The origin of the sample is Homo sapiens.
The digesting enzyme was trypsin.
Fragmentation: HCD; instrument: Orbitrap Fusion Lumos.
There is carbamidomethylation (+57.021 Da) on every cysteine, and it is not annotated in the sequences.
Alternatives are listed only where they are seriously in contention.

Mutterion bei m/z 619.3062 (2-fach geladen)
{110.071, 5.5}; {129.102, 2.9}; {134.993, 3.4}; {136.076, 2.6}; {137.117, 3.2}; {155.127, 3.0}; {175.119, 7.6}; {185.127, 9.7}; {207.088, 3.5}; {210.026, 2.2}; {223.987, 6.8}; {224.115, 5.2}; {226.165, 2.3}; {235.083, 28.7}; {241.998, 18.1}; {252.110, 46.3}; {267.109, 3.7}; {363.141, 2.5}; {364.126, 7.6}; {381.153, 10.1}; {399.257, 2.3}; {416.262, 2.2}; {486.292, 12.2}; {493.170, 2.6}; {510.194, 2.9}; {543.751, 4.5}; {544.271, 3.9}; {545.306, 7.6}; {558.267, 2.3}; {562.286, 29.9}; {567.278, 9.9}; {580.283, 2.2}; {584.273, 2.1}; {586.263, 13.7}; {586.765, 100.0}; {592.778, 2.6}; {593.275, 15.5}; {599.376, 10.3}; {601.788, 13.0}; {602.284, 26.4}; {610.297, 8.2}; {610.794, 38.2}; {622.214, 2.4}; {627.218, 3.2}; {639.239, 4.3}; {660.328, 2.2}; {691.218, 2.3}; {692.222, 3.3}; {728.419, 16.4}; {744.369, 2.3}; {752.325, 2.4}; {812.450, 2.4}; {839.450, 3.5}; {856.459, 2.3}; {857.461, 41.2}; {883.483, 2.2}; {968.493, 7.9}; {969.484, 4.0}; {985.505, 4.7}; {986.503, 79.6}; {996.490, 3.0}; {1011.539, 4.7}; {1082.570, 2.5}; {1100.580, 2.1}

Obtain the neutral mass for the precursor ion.
It is 1236.598 Da, since (m/z − 1.00728) × 2 gives that value.

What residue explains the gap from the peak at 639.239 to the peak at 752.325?
The separation is 113.086, consistent with leucine or isoleucine (L/I) at residue mass 113.084.

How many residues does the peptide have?
Length: 10 residues.

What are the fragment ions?
y8: 986.503
b2: 252.110
y7: 857.461
p-NH3++: 610.794
y9++: 562.286
b2-NH3: 235.083
y6: 728.419
y4: 486.292
y5: 599.376
b3: 381.153
y1: 185.127
p-H2O++: 610.297
y8-H2O: 968.493
b3-NH3: 364.126
imm H: 110.071
a2: 224.115
b5: 639.239
y8-NH3: 969.484
internal HE: 267.109
y7-H2O: 839.450
b4: 510.194
b4-NH3: 493.170
b3-H2O: 363.141
b5-NH3: 622.214
b6: 752.325
y3: 399.257

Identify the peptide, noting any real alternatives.
NHEEEISTLR[+10.0083]
Posterior probability: 99%

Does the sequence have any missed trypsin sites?
Zero missed sites.